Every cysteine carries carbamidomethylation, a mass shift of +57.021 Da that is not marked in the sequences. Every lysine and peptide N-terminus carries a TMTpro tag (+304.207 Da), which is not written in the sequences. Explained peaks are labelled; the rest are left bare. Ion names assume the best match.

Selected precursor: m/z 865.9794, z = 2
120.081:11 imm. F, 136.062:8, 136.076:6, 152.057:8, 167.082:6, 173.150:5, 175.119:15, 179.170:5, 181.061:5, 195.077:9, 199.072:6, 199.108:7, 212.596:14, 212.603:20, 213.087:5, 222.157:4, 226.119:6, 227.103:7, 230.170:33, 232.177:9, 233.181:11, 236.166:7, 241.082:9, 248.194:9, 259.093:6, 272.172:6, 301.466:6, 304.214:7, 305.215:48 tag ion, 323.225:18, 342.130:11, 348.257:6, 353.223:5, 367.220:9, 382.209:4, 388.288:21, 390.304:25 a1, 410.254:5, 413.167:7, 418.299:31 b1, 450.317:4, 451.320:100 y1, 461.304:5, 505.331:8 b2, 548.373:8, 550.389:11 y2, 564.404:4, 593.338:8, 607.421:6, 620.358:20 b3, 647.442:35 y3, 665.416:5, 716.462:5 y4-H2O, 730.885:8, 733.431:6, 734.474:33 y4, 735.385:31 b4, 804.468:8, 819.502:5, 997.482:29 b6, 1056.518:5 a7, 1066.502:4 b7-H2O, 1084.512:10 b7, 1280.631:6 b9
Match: LSDDFDSPVK
Confidence: 99%
PTMs: only the fixed ones
Chemical formula: C65[13C]14H125N13[15N]4O25
Mass error: +3.4 ppm
Bond coverage: 8 of 9
Protein: Remodeling and spacing factor 1 (Rsf1, E9PWW9)
Location: 395-404
Species: Mus musculus
Observed mass: 1729.944 Da
Stretches of unproven order: F5-D6

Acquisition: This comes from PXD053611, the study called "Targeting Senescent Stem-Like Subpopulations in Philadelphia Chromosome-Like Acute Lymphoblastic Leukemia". Sample organism: Mus musculus. Cells were lysed, digested, desalted and labelled with TMT16, then pooled. The pool was separated by high-pH HPLC into 40 fractions concatenated to 20. Phosphopeptides were enriched with TiO2 and analysed on a Q Exactive HF. The digest was prepared with trypsin. Acquired on Q Exactive HF with HCD.